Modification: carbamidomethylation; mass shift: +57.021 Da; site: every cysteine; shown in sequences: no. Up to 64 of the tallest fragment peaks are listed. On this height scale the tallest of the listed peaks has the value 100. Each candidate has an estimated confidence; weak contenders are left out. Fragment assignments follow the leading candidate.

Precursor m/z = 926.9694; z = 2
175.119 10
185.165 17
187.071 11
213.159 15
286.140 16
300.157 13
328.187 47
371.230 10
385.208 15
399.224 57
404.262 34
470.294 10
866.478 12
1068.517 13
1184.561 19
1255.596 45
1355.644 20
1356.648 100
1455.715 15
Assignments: {"175.12": "y1 +R", "404.26": "y3 +KT", "866.48": "y7", "1355.64": "y12", "213.16": "b2 +VL", "328.19": "b3 +D", "399.22": "b4 +A", "185.17": "a2", "371.23": "a4", "187.07": "int DA", "286.14": "int DAV", "300.16": "int LDA"}
Rank 1: VLDAVTADSDVTFDKTR - near certain
Modified residues: none
Formula: C79H129N21O30
Monoisotopic mass: 1851.9214 Da
Share of listed intensity explained: 55%
Bonds covered: 7 of 16
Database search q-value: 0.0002
Neutral mass: 1851.924 Da

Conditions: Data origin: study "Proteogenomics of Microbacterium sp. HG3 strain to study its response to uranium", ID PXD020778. Sample species: Microbacterium sp. The proteins were cleaved with trypsin. Which instrument? Q Exactive HF.